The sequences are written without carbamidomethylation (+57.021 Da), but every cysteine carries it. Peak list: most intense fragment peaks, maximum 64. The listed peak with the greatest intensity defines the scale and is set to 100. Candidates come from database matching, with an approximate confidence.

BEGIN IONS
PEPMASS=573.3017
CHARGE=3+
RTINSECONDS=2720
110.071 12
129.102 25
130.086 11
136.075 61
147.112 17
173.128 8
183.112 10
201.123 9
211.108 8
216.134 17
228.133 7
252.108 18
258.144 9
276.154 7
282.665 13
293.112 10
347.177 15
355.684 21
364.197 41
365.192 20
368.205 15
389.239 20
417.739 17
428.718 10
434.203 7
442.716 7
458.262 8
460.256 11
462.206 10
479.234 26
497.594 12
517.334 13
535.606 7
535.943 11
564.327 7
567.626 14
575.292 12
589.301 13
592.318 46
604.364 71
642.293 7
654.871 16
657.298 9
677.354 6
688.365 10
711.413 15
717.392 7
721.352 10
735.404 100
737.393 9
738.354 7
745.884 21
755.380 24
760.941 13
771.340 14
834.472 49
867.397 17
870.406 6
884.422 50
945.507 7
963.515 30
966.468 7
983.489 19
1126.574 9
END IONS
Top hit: LNHNLYEVMSKLEK (confidence 99%)
Mods: none; Molecular formula: C76H124N20O23S; Calculated monoisotopic mass: 1716.8869 Da; Protein: Bridging integrator 2 (BIN2, Q9UBW5); Protein's organism: Homo sapiens; Observed mass: 1716.883 Da
Fragment ions:
- 110.071: imm(H)
- 129.102: y1-H2O
- 130.086: y1-NH3
- 136.075: imm(Y)
- 147.112: y1
- 211.108: b2-NH3
- 216.134: SK internal
- 228.133: b2
- 252.108: NH internal
- 258.144: y2-H2O
- 276.154: y2
- 293.112: YE internal
- 347.177: b3-H2O
- 365.192: b3
- 368.205: y6++
- 389.239: y3
- 417.739: y7++
- 434.203: b7-NH3++
- 442.716: b7++
- 458.262: SKLE internal
- 460.256: MSKL internal
- 462.206: b4-NH3
- 479.234: b4
- 497.594: y12+++
- 517.334: y4
- 535.606: y13+++
- 535.943: y13+++ 13C
- 564.327: a5
- 567.626: prec-NH3+++
- 575.292: b5-NH3
- 592.318: b5
- 604.364: y5
- 677.354: y11++
- 717.392: y6-H2O
- 735.404: y6
- 738.354: b6-NH3
- 745.884: y12++
- 755.380: b6
- 834.472: y7
- 867.397: b7-NH3
- 884.422: b7
- 945.507: y8-H2O
- 963.515: y8
- 966.468: b8-NH3
- 983.489: b8
- 1126.574: y9

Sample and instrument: Material from Homo sapiens was analysed. Proteins were cut into peptides with trypsin. Fragmentation: HCD.